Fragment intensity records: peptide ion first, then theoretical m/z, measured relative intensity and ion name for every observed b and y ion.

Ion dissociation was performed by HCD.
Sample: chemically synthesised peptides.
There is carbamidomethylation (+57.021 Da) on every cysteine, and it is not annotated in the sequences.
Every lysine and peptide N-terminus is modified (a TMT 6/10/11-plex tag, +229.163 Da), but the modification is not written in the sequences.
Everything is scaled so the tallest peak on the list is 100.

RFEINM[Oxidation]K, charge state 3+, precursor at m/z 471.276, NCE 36
193.64	19	b1^2
267.17	7	b2^2
319.18	2	y3^2
331.69	100	b3^2
376.28	72	y1
386.27	8	b1
388.24	11	b4^2
445.26	43	b5^2
518.78	3	b6^2
523.31	10	y2
533.34	3	b2
637.35	10	y3
662.38	19	b3
750.44	2	y4
775.47	10	b4
889.51	13	b5

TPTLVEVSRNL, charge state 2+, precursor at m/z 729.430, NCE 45
132.10	2	y1
246.14	6	y2
331.22	100	b1
402.25	13	y3
489.28	11	y4
529.32	33	b3
588.35	28	y5
642.40	64	b4
717.39	11	y6
741.47	30	b5
816.46	16	y7
870.51	34	b6
929.54	6	y8
969.58	5	b7
1030.59	7	y9
1127.64	24	y10

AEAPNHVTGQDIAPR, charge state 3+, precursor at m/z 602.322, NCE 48
172.11	1	y3^2
175.12	37	y1
272.17	29	y2
301.21	39	b1
343.21	14	y3
425.22	12	b6^2
430.25	94	b2
456.29	61	y4
474.76	1	b7^2
501.29	100	b3
571.32	5	y5
598.34	15	b4
699.38	2	y6
712.38	82	b5
756.40	9	y7
849.44	2	b6
857.45	23	y8
956.52	7	y9